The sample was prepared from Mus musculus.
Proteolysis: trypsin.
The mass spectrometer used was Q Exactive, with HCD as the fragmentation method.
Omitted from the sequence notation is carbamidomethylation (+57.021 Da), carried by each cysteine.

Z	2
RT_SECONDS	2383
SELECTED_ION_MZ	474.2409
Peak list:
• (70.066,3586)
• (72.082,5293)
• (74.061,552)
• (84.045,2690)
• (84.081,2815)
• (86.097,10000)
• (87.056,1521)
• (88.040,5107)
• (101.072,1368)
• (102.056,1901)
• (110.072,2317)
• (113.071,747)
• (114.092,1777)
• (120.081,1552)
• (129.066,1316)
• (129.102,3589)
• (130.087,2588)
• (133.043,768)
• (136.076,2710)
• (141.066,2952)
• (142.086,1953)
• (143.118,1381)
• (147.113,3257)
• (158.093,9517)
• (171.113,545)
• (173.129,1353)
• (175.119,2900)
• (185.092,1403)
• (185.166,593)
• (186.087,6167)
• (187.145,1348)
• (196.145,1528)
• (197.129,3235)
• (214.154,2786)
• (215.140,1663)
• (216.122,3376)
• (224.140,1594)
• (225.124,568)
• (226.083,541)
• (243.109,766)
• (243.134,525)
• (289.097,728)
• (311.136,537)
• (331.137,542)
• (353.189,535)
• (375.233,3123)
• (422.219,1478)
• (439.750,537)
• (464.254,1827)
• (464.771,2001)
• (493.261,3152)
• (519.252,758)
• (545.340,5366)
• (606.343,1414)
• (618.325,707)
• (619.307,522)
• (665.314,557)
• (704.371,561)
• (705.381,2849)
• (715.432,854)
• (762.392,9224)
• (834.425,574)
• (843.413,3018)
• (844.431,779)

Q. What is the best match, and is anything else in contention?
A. NAGCAVSLR
Est. probability: 99%

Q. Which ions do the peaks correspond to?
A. [(72.082, "imm. V"), (86.097, "imm. L/I"), (87.056, "a1"), (101.072, "internal-AG-CO"), (129.066, "internal-AG"), (133.043, "imm. C(cam)"), (143.118, "internal-AV-CO"), (158.093, "a2"), (171.113, "internal-AV"), (175.119, "y1"), (186.087, "b2"), (226.083, "b3-NH3"), (243.109, "b3"), (289.097, "internal-AGC"), (353.189, "y6++"), (375.233, "y3"), (545.340, "y5"), (762.392, "y7")]

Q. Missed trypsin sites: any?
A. No missed cleavages.

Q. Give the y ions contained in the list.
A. y1, y3, y5, y6 and y7.

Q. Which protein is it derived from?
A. Synaptojanin-2-binding protein (Synj2bp, Q9D6K5), residues 87 to 95; it is shared, with other genes numbering 3.